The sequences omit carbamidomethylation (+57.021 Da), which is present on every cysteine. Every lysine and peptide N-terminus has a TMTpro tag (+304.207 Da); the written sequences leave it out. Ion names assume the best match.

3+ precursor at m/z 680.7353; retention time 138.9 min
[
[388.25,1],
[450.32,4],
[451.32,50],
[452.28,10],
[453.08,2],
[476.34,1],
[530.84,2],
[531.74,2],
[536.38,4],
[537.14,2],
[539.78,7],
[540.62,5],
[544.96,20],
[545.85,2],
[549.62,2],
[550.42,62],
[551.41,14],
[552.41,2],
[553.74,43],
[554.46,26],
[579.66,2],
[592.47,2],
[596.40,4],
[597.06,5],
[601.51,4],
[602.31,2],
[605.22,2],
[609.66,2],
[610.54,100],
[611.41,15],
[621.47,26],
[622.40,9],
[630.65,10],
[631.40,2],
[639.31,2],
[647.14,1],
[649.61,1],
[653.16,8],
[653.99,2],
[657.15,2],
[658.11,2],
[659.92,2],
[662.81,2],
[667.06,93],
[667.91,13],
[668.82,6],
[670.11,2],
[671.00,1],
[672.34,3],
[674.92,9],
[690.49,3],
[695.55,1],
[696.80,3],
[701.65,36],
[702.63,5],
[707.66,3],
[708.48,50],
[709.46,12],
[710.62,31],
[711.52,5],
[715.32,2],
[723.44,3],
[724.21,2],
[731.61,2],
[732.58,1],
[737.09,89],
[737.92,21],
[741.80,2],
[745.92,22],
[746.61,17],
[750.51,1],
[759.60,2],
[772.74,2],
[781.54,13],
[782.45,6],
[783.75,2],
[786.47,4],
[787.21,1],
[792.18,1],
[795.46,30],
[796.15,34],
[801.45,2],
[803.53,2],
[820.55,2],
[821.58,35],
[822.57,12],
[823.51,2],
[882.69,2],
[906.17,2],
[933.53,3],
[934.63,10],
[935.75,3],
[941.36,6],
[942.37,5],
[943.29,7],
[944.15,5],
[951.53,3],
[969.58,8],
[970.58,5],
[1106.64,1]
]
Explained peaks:
* 451.32 = y1
* 550.42 = y2
* 621.47 = y3
* 708.48 = y4
* 821.58 = y5
* 934.63 = y6
* 536.38 = y7 2+
* 630.65 = y9 2+
* 781.54 = b4
* 969.58 = b6
* 553.74 = b7 2+
* 610.54 = b8 2+
* 667.06 = b9 2+
* 710.62 = b10 2+
* 745.92 = b11 2+
* 690.49 = y4-H2O
* 803.53 = y5-H2O
* 951.53 = b6-H2O
* 544.96 = b7-H2O 2+
* 701.65 = b10-H2O 2+
* 737.09 = b11-H2O 2+
* 795.46 = b12 2+ or y12 2+
* 674.92 = precursor-H2O 3+
* 551.41 = y2 M+1
* 622.40 = y3 M+1
* 709.46 = y4 M+1
* 782.45 = b4 M+1
* 822.57 = y5 M+1
* 935.75 = y6 M+1
* 970.58 = b6 M+1
Ranked matches:
- FLTDTSHLLSAVK, near certain
PTMs: only the fixed ones | Calculated monoisotopic mass: 2039.1912 Da | Precursor error: -3.5 ppm | Bonds covered: 8 of 12 | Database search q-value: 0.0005 | Source protein: Nesprin-2 (SYNE2, Q8WXH0) | Location: 5715-5727

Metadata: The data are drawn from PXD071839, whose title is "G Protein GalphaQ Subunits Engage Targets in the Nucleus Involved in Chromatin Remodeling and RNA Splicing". The sample under study is from Homo sapiens. The sample: strain: HEK293A; material: cells; extract: streptavidin pulldown of biotinylated proteins; multiplexed conditions: Galphaq(Q209L)-TurboID, Galphaq(wild type)-TurboID, TurboID-CaaX control. The digestion used trypsin. Precursors were fragmented using CID; instrument: Orbitrap Fusion. Fragments were measured at unit resolution, so match them within 0.5 m/z.